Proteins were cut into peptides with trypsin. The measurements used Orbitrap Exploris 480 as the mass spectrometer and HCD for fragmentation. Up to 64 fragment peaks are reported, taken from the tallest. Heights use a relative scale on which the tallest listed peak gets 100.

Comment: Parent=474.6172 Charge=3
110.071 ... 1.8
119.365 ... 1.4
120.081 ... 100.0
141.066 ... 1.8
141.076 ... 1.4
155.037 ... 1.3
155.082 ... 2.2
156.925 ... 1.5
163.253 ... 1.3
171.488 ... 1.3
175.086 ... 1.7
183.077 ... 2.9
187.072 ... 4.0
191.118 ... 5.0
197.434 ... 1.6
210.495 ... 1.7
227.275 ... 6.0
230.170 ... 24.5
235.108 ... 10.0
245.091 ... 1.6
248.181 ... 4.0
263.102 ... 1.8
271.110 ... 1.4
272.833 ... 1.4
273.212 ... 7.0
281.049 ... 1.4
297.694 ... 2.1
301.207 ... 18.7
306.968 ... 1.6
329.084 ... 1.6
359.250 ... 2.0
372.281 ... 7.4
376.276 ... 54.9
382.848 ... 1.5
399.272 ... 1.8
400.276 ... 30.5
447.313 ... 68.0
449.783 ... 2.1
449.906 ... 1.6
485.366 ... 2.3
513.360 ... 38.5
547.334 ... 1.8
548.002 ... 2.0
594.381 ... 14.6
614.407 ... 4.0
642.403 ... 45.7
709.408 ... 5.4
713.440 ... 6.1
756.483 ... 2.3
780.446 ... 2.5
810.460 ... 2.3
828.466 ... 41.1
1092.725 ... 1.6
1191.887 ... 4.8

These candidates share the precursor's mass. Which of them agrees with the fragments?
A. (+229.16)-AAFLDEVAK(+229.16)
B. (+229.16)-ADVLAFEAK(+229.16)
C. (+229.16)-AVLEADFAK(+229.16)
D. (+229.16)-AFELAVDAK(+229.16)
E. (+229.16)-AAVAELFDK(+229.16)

The answer is (+229.16)-AVLEADFAK(+229.16), option C.

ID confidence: secure
Ion assignments:
y(1): 376.276
y(2): 447.313
y(3): 594.381
y(3)^2: 297.694
y(4): 709.408
y(5): 780.446
b(1): 301.207
b(2): 400.276
b(3): 513.360
b(4): 642.403
b(5): 713.440
b(6): 828.466
y(1)-NH3: 359.250
b(6)-H2O: 810.460
a(1): 273.212
a(2): 372.281
a(3): 485.366
a(4): 614.407
int(AD): 187.072
int(DF-CO): 235.108
int(DF): 263.102
imm F: 120.081
tag ion: 230.170